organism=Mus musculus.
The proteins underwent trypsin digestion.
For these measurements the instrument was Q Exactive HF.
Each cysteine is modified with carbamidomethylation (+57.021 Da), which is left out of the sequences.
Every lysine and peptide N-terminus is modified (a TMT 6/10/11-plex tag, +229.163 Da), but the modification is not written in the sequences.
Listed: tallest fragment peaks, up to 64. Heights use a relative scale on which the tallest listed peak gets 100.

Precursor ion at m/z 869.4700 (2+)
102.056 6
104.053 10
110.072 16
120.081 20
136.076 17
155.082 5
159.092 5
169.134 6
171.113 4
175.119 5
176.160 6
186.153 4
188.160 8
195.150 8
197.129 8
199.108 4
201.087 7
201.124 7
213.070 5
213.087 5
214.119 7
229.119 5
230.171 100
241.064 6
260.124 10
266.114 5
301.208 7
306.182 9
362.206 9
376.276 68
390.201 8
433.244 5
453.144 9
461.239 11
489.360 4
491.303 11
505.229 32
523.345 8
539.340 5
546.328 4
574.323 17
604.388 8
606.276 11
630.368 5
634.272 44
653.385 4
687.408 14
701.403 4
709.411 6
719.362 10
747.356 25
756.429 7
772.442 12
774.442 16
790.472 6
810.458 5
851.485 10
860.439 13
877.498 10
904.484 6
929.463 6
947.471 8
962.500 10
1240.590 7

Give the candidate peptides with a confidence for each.
CDEILMEEIK
How sure: 90%

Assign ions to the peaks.
| m/z | ion |
|---|---|
| 230.17 | whole tag |
| 376.28 | y(1) |
| 634.27 | b(3) |
| 505.23 | b(2) |
| 747.36 | b(4) |
| 860.44 | b(5) |
| 606.28 | a(3) |
| 104.05 | immonium M |
| 719.36 | a(4) |
| 362.21 | a(1) |
| 390.20 | b(1) |
| 102.06 | immonium E |
| 489.36 | y(2) |

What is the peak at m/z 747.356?
m/z 747.356 is assigned as b(4), that is, the first 4 residues (CDEI), charge 1+.